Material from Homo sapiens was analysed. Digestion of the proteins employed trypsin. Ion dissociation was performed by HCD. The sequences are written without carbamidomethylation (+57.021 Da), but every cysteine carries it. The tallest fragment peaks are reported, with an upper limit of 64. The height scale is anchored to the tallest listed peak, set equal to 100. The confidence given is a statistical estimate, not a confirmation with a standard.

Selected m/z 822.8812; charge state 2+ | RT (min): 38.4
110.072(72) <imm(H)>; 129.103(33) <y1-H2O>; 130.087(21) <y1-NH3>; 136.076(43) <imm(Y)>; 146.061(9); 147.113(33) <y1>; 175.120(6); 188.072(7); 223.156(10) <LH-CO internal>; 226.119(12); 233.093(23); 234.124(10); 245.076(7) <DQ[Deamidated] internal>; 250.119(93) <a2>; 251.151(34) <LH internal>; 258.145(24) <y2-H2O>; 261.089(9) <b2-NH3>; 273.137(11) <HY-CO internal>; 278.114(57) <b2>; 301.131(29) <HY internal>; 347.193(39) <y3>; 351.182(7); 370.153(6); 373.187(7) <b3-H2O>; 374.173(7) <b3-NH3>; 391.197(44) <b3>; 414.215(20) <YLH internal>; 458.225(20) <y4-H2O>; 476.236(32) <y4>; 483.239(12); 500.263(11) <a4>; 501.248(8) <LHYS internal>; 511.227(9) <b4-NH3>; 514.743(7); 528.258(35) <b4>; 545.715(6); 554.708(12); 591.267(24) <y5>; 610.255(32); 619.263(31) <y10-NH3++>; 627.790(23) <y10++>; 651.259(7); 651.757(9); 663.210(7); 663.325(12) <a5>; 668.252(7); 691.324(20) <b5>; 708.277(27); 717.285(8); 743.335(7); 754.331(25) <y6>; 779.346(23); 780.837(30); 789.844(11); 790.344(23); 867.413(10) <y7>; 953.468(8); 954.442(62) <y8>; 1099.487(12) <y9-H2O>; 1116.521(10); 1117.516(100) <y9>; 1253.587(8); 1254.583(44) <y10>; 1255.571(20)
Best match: NYLHYSLYDQ[Deamidated]AEK (prob. 99%)
PTMs: deamidation on Q10 | Monoisotopic mass: 1643.7468 Da | Mass error: +0.7 ppm | Explained intensity: 75% | Species: Homo sapiens | Observed mass: 1643.748 Da